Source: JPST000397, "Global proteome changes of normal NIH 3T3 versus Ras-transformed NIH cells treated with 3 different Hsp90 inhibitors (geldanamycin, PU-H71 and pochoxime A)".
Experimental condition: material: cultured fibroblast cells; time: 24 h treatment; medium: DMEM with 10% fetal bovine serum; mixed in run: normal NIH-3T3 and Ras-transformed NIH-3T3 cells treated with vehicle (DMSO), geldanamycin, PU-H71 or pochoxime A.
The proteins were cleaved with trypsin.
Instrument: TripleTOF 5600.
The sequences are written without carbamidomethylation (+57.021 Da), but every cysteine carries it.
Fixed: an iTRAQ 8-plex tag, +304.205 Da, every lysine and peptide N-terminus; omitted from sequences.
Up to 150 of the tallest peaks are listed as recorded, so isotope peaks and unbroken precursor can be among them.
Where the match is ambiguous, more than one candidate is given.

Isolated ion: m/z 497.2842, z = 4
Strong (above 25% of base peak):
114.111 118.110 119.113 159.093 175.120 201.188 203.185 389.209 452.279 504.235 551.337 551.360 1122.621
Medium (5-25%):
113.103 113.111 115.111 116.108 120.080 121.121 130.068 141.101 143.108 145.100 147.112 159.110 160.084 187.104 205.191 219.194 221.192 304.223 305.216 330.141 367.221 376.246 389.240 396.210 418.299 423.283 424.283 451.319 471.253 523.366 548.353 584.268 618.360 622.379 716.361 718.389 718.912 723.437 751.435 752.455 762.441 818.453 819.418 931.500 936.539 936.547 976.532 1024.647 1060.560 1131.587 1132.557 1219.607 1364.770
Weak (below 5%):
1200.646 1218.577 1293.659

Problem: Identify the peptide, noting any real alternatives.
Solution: FVAELWKDVDR
Est. probability: 99%
Competing matches: none

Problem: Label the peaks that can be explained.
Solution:
m/z 452.279: b1
m/z 175.120: y1
m/z 114.111: reporter ion
m/z 504.235: y4
m/z 119.113: reporter ion
m/z 159.093: imm W
m/z 118.110: reporter ion
m/z 389.209: y3
m/z 1122.621: y6
m/z 551.360: b2
m/z 622.379: b3
m/z 751.435: b4
m/z 121.121: reporter ion
m/z 936.539: y5
m/z 424.283: a1
m/z 113.111: reporter ion
m/z 115.111: reporter ion
m/z 718.389: y9^2
m/z 618.360: y7^2
m/z 116.108: reporter ion
m/z 113.103: reporter ion
m/z 1364.770: y8
m/z 723.437: a4